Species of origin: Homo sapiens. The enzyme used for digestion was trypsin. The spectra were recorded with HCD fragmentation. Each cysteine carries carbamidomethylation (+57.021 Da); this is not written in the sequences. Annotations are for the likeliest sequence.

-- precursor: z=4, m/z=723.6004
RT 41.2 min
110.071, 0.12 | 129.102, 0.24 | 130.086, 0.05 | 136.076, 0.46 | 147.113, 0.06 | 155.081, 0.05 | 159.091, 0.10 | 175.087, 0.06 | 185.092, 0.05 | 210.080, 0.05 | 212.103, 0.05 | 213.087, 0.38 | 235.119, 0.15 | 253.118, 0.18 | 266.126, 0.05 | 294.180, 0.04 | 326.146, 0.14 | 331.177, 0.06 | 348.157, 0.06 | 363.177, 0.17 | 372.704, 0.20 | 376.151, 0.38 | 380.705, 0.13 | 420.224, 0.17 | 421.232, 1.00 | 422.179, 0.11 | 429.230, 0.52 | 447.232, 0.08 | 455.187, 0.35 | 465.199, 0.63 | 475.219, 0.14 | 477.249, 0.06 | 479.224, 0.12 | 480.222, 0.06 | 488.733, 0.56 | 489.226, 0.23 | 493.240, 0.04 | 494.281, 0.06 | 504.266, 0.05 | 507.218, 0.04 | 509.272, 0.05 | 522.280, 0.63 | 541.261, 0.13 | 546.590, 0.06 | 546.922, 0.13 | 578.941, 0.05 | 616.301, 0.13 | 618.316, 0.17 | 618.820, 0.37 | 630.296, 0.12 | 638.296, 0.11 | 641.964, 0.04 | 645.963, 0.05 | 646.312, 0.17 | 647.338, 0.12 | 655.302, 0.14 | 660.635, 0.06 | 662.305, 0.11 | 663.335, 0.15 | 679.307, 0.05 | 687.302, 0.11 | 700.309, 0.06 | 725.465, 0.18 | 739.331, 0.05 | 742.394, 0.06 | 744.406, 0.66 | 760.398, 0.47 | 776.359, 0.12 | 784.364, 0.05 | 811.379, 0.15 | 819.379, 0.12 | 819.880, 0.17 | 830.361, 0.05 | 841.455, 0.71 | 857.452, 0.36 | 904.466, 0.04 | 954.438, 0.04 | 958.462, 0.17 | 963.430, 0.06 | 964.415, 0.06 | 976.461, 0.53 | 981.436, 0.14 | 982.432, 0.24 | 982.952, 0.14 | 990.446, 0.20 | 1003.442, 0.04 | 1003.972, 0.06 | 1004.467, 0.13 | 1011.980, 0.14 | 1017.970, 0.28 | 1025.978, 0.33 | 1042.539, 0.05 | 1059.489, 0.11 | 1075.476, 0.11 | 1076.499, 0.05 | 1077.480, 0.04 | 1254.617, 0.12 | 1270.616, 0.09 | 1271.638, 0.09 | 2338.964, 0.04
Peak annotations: 110.071 is immonium H, 129.102 is y1-H2O, 130.086 is y1-NH3, 147.113 is y1, 159.091 is immonium W, 212.103 is int(PGG), 266.126 is int(HGA), 363.177 is int(QHP), 372.704 is y7++, 420.224 is y3, 421.232 is y8++, 455.187 is int(PGGGAD), 477.249 is y4, 480.222 is b10-NH3++, 488.733 is b10++, 494.281 is a4, 504.266 is b4-H2O, 509.272 is int(PPGLGS), 522.280 is b4, 541.261 is b16+++, 630.296 is b12++, 646.312 is int(PWPHGA), 660.635 is b20+++, 744.406 is y7, 811.379 is b16++, 841.455 is y8, 958.462 is y19++, 976.461 is b10, 981.436 is b20-H2O++, 990.446 is b20++, 1025.978 is b21++, 1270.616 is y13
Interpretation: KQQHPGGGADPWPHGAPM[Oxidation]GGAPPGLGSWK, 0.90
Modified residues: oxidation on M18; Chemical formula: C129H187N39O36S; Theoretical neutral mass: 2890.3722 Da; Source protein: Uronyl 2-sulfotransferase (UST, Q9Y2C2); Species: Homo sapiens; Precursor neutral mass: 2890.372 Da